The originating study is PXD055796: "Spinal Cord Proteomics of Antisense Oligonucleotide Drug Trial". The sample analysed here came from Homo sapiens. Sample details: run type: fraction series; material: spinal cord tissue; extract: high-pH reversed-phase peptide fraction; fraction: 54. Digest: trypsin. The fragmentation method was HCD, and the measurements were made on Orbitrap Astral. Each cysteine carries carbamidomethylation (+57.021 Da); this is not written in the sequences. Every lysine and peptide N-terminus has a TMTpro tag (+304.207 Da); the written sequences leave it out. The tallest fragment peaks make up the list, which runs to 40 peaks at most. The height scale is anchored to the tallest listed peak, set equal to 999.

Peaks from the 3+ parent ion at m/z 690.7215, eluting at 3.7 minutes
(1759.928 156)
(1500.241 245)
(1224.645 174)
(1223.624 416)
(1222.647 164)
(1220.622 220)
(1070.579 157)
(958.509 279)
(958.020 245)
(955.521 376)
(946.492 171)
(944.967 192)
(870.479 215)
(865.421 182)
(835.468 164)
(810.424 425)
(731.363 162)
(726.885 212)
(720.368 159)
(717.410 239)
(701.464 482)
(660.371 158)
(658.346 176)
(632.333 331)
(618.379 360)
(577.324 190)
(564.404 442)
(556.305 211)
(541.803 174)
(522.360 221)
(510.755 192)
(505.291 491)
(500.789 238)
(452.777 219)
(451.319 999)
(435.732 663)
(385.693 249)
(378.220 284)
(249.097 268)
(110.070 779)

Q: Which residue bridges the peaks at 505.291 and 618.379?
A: Measured gap 113.088 versus residue mass 113.084: a match to leucine or isoleucine (L/I).

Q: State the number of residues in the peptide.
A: Residues: 12.

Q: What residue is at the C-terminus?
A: K, lysine.

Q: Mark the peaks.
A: 451.319 is y1, 110.070 is imm(H), 435.732 is b5++, 505.291 is b2, 701.464 is y3, 564.404 is y2, 810.424 is b11++, 1223.624 is b8-NH3, 618.379 is b3, 378.220 is b4++, 870.479 is b5, 726.885 is y9++, 556.305 is b7++, 1222.647 is b8-H2O, 1070.579 is y6-NH3

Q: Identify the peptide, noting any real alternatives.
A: AEIHDLQEEHIK 99%

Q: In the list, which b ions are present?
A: b2, b3, b4, b5, b7 and b11.

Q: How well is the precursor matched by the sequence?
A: The mass error is +1.2 ppm, as the calculated m/z is 690.7207.

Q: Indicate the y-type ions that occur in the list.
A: y1, y2, y3 and y9.

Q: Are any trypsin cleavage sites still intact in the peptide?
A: Zero.